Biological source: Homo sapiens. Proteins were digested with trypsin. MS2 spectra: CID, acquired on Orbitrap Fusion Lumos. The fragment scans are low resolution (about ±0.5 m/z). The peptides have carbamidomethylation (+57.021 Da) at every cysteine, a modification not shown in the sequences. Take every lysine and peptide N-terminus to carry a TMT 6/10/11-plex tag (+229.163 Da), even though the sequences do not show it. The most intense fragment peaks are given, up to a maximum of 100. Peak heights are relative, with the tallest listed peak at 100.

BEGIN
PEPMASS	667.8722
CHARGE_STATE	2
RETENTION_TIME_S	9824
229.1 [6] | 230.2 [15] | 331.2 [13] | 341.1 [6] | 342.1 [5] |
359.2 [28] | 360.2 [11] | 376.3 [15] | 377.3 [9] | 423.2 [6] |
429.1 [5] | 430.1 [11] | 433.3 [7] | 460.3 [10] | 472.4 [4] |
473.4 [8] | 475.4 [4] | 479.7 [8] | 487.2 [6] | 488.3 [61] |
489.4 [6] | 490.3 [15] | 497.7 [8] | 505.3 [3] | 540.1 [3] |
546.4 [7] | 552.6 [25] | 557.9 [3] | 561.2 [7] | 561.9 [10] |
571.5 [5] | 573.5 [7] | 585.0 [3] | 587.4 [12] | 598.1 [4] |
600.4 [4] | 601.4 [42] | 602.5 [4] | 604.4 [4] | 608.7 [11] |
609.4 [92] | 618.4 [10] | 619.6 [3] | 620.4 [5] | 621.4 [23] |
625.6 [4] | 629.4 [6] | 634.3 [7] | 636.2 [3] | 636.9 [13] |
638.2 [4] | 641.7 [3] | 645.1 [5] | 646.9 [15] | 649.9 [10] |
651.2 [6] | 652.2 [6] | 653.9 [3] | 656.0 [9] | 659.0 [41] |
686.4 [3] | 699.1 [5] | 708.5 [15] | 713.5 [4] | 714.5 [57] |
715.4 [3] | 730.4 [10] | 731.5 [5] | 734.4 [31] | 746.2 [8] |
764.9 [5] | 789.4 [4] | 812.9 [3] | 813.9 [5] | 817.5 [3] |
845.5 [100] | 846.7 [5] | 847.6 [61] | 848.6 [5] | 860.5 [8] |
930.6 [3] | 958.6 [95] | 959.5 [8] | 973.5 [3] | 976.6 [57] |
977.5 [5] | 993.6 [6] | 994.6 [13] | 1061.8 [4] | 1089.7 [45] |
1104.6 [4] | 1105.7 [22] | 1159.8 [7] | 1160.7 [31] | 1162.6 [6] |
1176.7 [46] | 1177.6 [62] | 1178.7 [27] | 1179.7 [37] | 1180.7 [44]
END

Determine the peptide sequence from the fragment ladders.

The precursor appears at m/z 667.8722 with charge 2+; its neutral mass is 1333.730 Da.

Starting from water plus a proton (19.018), the y series reads from the C-terminus:
y? 377.3: +358.3 = residues not identified by this step
y? 490.3: +113.0 = L/I
y? 621.4: +131.1 = M
y? 734.4: +113.0 = L/I
y? 847.6: +113.2 = L/I
y? 976.6: +129.0 = E
Step from the final y ion to the whole peptide (MH+): 358.1 = E with the terminal +229.16

b ladder from the N-terminus, baseline proton = 1.007:
b2 488.3: +487.3 = possibly E + E, after taking off the terminal +229.16
b3 601.4: +113.1 = L/I
b4 714.5: +113.1 = L/I
b5 845.5: +131.0 = M
b6 958.6: +113.1 = L/I
b7 1089.7: +131.1 = M
b8 1160.7: +71.0 = A
From the last b ion up to MH+ less water: 156.0 = R

So the match is EEILMLMAR, and its mass works out to 1333.730 Da. The steps do not tell L from I, so the letters chosen there are not shown by the ladders.

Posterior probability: 0.99
Labelled peaks: a1 at 331.2 | b1 or y3-H2O at 359.2 | y3 at 377.3 | a2 at 460.3 | y4-NH3 at 473.4 | b2 at 488.3 | b2+i at 489.4 | y4 at 490.3 | b3 at 601.4 | b3+i at 602.5 | y5-NH3 at 604.4 | y5 at 621.4 | prec-H2O^2 at 659.0 | a4 at 686.4 | b4 at 714.5 | b4+i at 715.4 | y6 at 734.4 | a5 at 817.5 | b5 at 845.5 | b5+i at 846.7 | y7 at 847.6 | y7+i at 848.6 | a6 at 930.6 | b6 at 958.6 | y8 at 976.6 | y8+i at 977.5 | b7 at 1089.7 | b8 at 1160.7